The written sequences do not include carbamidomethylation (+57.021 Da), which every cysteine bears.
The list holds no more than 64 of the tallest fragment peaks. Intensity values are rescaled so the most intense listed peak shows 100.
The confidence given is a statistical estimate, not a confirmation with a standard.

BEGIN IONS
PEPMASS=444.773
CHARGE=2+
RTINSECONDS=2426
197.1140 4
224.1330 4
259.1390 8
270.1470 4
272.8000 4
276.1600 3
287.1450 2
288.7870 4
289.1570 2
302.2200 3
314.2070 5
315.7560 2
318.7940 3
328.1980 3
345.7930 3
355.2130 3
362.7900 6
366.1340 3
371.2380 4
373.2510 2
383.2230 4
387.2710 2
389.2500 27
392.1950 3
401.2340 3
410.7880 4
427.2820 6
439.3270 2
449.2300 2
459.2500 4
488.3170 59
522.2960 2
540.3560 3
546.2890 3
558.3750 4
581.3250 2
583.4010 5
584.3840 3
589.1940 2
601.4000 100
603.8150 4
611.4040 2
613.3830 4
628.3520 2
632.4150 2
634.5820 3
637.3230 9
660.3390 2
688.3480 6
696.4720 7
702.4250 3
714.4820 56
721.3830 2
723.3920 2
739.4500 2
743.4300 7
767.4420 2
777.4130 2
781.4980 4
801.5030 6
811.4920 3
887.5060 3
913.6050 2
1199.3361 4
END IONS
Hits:
  SSILVITR (0.99)
Theoretical neutral mass: 887.5440 Da
Matched intensity: 66%
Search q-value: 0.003
Residues whose order the peaks leave open: T7-R8
Peak annotations: 259.1390 y(2)-NH3; 270.1470 b(3)-H2O; 276.1600 y(2); 314.2070 internal-SIL; 371.2380 y(3)-H2O; 383.2230 b(4)-H2O; 389.2500 y(3); 401.2340 b(4); 439.3270 internal-ILVI; 488.3170 y(4); 583.4010 y(5)-H2O; 584.3840 y(5)-NH3; 601.4000 y(5); 613.3830 b(6); 696.4720 y(6)-H2O; 714.4820 y(6); 801.5030 y(7)

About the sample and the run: Digestion of the proteins employed trypsin. The instrument in this experiment was timsTOF Pro.